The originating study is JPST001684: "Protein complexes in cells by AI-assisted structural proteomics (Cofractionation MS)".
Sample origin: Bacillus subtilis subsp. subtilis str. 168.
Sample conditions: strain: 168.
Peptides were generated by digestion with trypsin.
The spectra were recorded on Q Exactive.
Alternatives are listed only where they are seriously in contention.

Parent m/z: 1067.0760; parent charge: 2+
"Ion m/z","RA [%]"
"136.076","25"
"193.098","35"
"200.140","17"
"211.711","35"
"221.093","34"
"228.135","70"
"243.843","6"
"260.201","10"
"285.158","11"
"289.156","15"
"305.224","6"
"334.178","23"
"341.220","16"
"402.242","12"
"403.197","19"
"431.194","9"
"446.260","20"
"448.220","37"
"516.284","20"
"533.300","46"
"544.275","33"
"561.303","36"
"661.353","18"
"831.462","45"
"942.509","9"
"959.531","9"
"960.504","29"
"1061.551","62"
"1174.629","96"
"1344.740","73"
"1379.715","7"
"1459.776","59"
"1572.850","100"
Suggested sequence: GYLNILDGILTEGIQSGEIK
Certainty: 50%
Competing matches: GYLNILDGILTEGIQSGELK 50%
Observed mass: 2132.137 Da
Interpreted peaks for the first candidate: [(136.076, "immonium Y"), (193.098, "a2"), (200.140, "internal LN-CO"), (221.093, "b2"), (228.135, "internal LN"), (260.201, "y2"), (334.178, "b3"), (341.220, "internal LNI"), (431.194, "b4-NH3"), (446.260, "y4"), (448.220, "b4"), (533.300, "y5"), (544.275, "b5-NH3"), (561.303, "b5"), (661.353, "y6"), (831.462, "y8"), (942.509, "b9-NH3"), (959.531, "b9"), (960.504, "y9"), (1061.551, "y10"), (1174.629, "y11"), (1344.740, "y13"), (1459.776, "y14"), (1572.850, "y15")]